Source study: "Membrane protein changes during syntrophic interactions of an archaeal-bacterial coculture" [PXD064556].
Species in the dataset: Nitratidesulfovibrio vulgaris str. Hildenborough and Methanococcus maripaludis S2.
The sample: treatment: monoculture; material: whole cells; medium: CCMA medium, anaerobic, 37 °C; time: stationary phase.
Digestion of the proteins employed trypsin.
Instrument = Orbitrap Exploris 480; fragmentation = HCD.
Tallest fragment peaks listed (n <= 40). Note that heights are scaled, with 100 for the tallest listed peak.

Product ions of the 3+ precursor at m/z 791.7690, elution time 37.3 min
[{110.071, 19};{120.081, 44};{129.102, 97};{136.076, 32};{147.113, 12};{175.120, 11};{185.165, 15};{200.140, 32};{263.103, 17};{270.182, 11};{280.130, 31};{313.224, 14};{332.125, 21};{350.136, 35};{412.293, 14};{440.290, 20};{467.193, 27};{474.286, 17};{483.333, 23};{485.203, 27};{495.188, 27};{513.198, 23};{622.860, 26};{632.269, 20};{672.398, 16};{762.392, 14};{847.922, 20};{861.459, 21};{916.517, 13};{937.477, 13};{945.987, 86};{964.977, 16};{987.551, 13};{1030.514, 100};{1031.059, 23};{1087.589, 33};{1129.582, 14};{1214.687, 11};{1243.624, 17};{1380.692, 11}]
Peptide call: AKLGLPVGSGIHNVPSAWDWLR 90%
Calculated mass: 2372.2753 Da
Matched intensity: 45%
Bonds covered: 10 of 21
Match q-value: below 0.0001
Protein's organism: Methanococcus maripaludis
Order not fixed by the main ion series: A1-K2, G4-L5, P6-V7, G8-I11, P15-D19, W20-L21
Labelled peaks: {"Imm-H": 110.071, "y1+": 175.120, "b2+": 200.140, "b3+": 313.224, "internal KLGL": 412.293, "y3+": 474.286, "b5+": 483.333, "b13++": 622.860, "b14++": 672.398, "y15++": 847.922, "y17-NH3++": 937.477, "y17++": 945.987, "y8+": 1030.514, "y20++": 1087.589, "y9+": 1129.582, "y10+": 1243.624, "y11+": 1380.692}